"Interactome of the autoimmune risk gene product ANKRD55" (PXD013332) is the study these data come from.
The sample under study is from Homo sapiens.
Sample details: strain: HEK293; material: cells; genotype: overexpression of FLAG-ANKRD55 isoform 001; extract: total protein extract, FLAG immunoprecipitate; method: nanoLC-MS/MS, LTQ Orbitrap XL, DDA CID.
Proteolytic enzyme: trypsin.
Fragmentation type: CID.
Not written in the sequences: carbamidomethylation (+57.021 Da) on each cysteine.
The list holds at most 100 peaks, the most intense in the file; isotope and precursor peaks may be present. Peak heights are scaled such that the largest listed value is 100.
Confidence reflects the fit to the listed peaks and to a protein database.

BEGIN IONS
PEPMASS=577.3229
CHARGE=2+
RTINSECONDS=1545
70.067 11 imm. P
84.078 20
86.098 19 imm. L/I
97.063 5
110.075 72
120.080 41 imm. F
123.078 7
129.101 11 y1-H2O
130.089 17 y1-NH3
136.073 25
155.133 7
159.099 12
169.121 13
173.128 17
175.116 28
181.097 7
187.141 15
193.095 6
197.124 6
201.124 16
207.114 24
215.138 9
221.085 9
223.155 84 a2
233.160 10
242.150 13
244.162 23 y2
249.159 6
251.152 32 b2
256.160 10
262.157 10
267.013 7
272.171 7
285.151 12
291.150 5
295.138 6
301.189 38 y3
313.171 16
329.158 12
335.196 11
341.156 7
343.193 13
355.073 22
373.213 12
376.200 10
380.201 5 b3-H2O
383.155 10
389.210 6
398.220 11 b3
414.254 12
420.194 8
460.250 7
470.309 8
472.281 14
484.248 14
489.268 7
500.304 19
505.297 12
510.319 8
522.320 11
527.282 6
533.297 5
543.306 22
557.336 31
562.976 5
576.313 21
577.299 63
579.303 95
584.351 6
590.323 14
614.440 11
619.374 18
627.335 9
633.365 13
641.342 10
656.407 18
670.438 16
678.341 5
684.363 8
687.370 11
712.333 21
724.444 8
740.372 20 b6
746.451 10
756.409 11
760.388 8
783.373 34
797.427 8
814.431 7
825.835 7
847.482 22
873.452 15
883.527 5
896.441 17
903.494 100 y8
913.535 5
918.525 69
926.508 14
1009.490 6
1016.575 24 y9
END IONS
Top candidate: HIFENVIGPK (confident)
Modified residues: none; Formula: C54H84N14O14; Precursor error: +1.8 ppm; Matched intensity: 25%; Bonds covered: 6 of 9; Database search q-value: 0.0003